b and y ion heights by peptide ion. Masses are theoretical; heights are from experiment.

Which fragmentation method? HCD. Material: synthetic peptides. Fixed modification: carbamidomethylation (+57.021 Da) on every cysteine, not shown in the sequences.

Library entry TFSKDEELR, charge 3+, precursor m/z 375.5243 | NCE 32
175.119 240 y1
249.123 30 b2
288.203 380 y2
331.161 40 y5^2
395.209 150 y6^2
417.246 150 y3
438.725 180 y7^2
512.259 40 y8^2
546.288 330 y4
661.315 999 y5
789.410 110 y6
876.442 90 y7

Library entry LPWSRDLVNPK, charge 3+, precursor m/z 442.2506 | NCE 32
147.113 170 y1
211.144 50 b2
244.166 629 y2
358.208 110 y3
378.195 50 b6^2
421.248 10 y7^2
457.277 20 y4
464.764 300 y8^2
557.804 999 y9^2
570.361 30 y5
606.330 639 y10^2
755.383 60 b6
928.521 20 y8
1114.600 20 y9

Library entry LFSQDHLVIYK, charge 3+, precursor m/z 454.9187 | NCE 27
147.113 120 y1
261.160 80 b2
310.176 180 y2
386.739 20 y6^2
423.260 70 y3
444.253 40 y7^2
508.282 40 y8^2
522.329 50 y4
551.798 999 y9^2
625.332 569 y10^2
635.413 40 y5
728.336 30 b6
772.472 40 y6
887.499 70 y7
940.489 50 b8
1015.557 10 y8

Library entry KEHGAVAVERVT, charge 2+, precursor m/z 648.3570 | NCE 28
110.071 70 imm H
120.066 70 y1
258.145 60 b2
375.235 40 y3
395.204 170 b3
452.225 30 b4
504.278 40 y4
519.788 999 y10^2
523.262 70 b5
539.294 110 b10^2
584.309 180 y11^2
588.828 230 b11^2
603.346 40 y5
622.331 80 b6
674.383 160 y6
693.368 40 b7
773.452 130 y7
844.489 60 y8
901.510 300 y9
1038.569 130 y10
1167.612 50 y11

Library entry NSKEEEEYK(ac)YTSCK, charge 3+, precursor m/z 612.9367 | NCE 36
147.113 110 y1
202.082 50 b2
307.143 430 y2
329.647 30 y5^2
330.177 50 b3
394.175 519 y3
414.700 50 y6^2
459.220 130 b4
495.223 709 y4
496.231 100 y7^2
505.209 30 b8^2
588.262 120 b5
658.286 999 y5
717.305 120 b6
818.364 30 y12^2
828.392 380 y6
846.348 170 b7
991.455 140 y7
1009.411 150 b8

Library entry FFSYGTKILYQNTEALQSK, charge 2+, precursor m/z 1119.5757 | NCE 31
147.113 77 y1
234.145 640 y2
295.144 487 b2
362.203 640 y3
382.176 333 b3
475.287 461 y4
546.325 743 y5
703.309 154 b6
776.415 154 y7
831.404 154 b7
847.460 128 y15^2
890.458 333 y8
928.991 179 y16^2
944.488 538 b8
972.507 359 y17^2
1018.516 384 y9
1046.042 128 y18^2
1057.572 640 b9
1181.580 897 y10
1220.635 128 b10
1294.664 999 y11
1407.748 563 y12

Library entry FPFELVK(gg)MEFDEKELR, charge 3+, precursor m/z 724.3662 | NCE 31
175.119 169 y1
245.128 554 b2
273.174 31 y4^2
288.203 307 y2
337.695 77 y5^2
392.197 92 b3
417.246 108 y3
468.743 215 y7^2
488.269 61 b7^2
521.239 169 b4
533.264 61 y8^2
545.341 169 y4
598.784 108 y9^2
634.324 92 b5
674.383 292 y5
719.853 554 y10^2
733.392 169 b6
769.388 461 y11^2
789.410 307 y6
825.930 492 y12^2
890.451 584 y13^2
936.479 384 y7
963.985 999 y14^2
1012.512 277 y15^2
1065.521 323 y8
1196.562 307 y9
1438.699 92 y10

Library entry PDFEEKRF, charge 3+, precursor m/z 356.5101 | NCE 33
166.086 131 y1
213.087 524 b2
322.187 360 y2
354.687 98 y5^2
360.155 147 b3
428.222 180 y6^2
450.282 557 y3
485.735 82 y7^2
579.325 540 y4
708.367 999 y5

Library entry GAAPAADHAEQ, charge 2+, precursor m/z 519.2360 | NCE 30
129.066 150 b2
147.076 120 y1
200.103 110 b3
276.119 20 y2
297.156 20 b4
347.156 40 y3
419.688 999 y8^2
455.207 120 y9^2
484.215 30 y4
599.242 30 y5
670.279 80 y6
741.316 110 y7
838.369 300 y8
891.396 30 b10
909.406 20 y9

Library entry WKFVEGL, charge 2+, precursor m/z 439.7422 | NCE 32
132.102 999 y1
189.123 709 y2
315.182 200 b2
318.166 60 y3
462.250 240 b3
561.318 90 b4
564.303 150 y5
692.398 320 y6

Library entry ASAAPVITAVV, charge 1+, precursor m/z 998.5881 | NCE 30
230.114 340 b3
301.151 649 b4
398.203 390 b5
497.272 999 b6
610.356 549 b7
698.445 310 y7
711.404 360 b8
782.441 549 b9
881.509 170 b10

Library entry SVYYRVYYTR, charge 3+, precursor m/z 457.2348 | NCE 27
175.119 20 y1
187.108 50 b2
429.235 10 y6^2
439.230 10 y3
510.767 100 y7^2
592.298 999 y8^2
602.293 10 y4
641.833 30 y9^2

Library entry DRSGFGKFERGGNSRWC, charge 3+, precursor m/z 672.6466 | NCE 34
179.048 999 y1
272.135 222 b2
365.128 166 y2
448.225 111 b8^2
496.728 388 y8^2
561.249 55 y9^2
563.257 111 b5
590.797 166 b10^2
619.307 832 b11^2
620.279 222 b6
634.783 111 y10^2
647.818 111 b12^2
698.831 55 y11^2
704.839 111 b13^2
727.341 277 y12^2
748.374 277 b7
779.325 111 y6
800.875 111 y13^2
829.386 333 y14^2
836.347 444 y7
872.902 610 y15^2
1024.485 111 b9